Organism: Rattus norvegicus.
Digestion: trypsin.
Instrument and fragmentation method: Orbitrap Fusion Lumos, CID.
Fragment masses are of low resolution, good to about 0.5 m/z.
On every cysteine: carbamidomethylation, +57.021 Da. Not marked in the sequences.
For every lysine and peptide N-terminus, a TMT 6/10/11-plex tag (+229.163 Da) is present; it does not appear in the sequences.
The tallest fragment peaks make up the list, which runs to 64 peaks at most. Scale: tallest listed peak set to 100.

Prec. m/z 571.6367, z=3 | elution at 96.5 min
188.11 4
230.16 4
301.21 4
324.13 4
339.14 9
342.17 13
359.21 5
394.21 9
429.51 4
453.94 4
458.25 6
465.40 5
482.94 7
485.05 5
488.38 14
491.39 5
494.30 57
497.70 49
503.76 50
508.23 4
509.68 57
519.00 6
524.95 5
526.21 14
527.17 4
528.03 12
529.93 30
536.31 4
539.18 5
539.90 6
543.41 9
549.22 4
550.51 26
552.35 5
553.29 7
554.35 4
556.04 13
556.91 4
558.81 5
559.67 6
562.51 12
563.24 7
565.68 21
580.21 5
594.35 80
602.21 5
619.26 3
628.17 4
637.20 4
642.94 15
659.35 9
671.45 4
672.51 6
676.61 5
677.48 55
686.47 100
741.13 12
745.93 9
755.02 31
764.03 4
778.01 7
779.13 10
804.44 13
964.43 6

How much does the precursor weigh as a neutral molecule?
1711.888 Da, from (m/z − 1.00728) × 3.

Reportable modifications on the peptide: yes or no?
No modifications to list.

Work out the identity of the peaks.
y2+ +HW = 342.17; y4+ +PS = 526.21; y9++ = 528.03; b1+ +A = 301.21; b3++ +KE = 394.21; b5++ +AA = 465.40; b6++ +E = 529.93; b7++ +E = 594.35; b8++ +P = 642.94; b9++ +S = 686.47; b10++ +H = 755.02; b10+++ = 503.76; y2-H2O+ = 324.13; y4-H2O+ = 508.23; b9-H2O++ = 677.48; b10-H2O++ = 745.93; parent-H2O+++ = 565.68; y4+ 13C = 527.17

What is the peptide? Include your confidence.
AKEAAEEPSHW
Conf.: 0.99